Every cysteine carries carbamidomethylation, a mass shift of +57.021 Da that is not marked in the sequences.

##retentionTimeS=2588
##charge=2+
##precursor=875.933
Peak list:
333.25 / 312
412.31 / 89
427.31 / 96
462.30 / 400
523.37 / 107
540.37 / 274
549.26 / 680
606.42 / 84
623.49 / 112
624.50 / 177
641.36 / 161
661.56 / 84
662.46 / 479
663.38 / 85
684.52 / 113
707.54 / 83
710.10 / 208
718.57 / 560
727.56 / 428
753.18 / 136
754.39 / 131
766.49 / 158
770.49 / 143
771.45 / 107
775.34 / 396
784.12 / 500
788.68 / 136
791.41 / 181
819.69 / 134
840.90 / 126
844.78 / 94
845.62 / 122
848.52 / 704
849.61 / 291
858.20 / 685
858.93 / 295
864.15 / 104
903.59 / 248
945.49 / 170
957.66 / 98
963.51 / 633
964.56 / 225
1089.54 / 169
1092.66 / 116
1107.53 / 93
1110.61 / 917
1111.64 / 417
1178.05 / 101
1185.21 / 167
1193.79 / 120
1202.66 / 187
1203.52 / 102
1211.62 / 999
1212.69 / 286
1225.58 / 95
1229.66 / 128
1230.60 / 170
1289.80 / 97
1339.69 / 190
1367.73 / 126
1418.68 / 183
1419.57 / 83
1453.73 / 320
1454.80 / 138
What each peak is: 333.25 [y3]; 462.30 [y4]; 549.26 [y5]; 662.46 [y6]; 791.41 [y7]; 848.52 [y8]; 963.51 [y9]; 1110.61 [y10]; 1211.62 [y11]; 606.42 [y11++]; 1339.69 [y12]; 1453.73 [y13]; 727.56 [y13++]; 784.12 [y14++]; 412.31 [b4]; 540.37 [b5]; 641.36 [b6]; 903.59 [b8]; 1089.54 [b10]; 1202.66 [b11]; 1289.80 [b12]; 1418.68 [b13]; 945.49 [y9-H2O]; 718.57 [y13-H2O++]; 523.37 [b5-NH3]; 623.49 [b6-H2O]; 624.50 [b6-NH3]; 770.49 [b7-H2O]; 663.38 [y6 isotope]; 849.61 [y8 isotope]; 964.56 [y9 isotope]; 1111.64 [y10 isotope]; 1203.52 [b11 isotope]; 1212.69 [y11 isotope]; 1419.57 [b13 isotope]; 1454.80 [y13 isotope]
Likeliest peptide: ALINQTFDGELSEGTR
Estimated confidence: 99%
Other contenders: none
PTMs: none | Elemental formula: C74H119N21O28 | Calculated mass: 1749.8533 Da | Intensity explained: 72% | Backbone bonds with an ion: 12 of 15 | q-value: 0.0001 | Source protein: Mitochondrial RNA binding complex 1 subunit (Tb03.30P12.500, Q57ZC9) | Taxon: Trypanosoma brucei | Measured neutral mass: 1749.851 Da

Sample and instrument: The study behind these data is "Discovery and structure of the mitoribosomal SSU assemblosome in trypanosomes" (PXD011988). The sample under study is from Trypanosoma brucei brucei TREU927. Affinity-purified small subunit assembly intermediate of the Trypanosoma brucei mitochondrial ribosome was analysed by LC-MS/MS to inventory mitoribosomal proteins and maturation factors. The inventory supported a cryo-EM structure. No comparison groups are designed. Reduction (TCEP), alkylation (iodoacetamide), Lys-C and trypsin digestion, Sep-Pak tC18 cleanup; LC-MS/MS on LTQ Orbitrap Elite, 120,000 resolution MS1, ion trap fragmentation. Experimental condition: strain: TREU927; material: affinity-purified mitoribosomal small subunit assembly intermediate. Digestion protease: trypsin. MS/MS acquired on LTQ Orbitrap Elite. Low-resolution MS/MS; allow 0.5 m/z on fragment masses.